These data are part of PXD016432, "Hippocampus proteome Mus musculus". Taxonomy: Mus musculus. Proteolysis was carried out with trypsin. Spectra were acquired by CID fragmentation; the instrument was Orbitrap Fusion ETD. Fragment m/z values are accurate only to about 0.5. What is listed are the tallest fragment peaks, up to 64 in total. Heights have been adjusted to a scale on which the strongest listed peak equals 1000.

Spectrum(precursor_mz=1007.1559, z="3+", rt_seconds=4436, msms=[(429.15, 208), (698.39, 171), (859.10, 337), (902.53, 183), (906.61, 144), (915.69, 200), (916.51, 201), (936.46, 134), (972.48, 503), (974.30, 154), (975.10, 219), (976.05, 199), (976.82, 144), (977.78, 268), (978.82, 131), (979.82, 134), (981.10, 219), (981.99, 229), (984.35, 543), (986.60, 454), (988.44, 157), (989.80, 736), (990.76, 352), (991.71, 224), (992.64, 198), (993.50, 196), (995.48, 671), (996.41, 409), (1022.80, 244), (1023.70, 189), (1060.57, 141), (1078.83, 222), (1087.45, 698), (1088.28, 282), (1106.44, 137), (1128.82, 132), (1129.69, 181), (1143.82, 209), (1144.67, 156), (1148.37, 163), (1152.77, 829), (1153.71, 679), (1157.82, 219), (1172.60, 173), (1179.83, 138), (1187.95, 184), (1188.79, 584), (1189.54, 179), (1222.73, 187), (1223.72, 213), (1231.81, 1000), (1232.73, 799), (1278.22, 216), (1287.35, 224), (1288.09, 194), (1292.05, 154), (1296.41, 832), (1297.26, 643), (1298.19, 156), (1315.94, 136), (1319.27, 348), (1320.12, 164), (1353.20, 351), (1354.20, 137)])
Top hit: (ac)-GSELESAMETLINVFHAHSGKEGDKYK
Conf.: 0.90
Calculated mass: 3018.4393 Da
Precursor mass error: +2.2 ppm
Explained intensity: 32%
Cleavages seen: 12 of 26
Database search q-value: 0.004
Source protein: Protein S100 (S100a1, Q91V77)
Precursor neutral mass: 3018.446 Da
Stretches of unproven order: S2-L4, N13-A17, H18-D24, K25-K27
Matched peaks: {"429.15": "b4", "698.39": "b7-H2O", "859.10": "y15++", "906.61": "y16-H2O++ or y8-H2O", "915.69": "y16++", "936.46": "b17++", "972.48": "y17++", "974.30": "y26+++", "1022.80": "y18++", "1087.45": "y19++", "1148.37": "y10", "1152.77": "y20++", "1172.60": "b11-H2O", "1187.95": "y21++", "1231.81": "y22++", "1292.05": "b24++", "1296.41": "y23++"}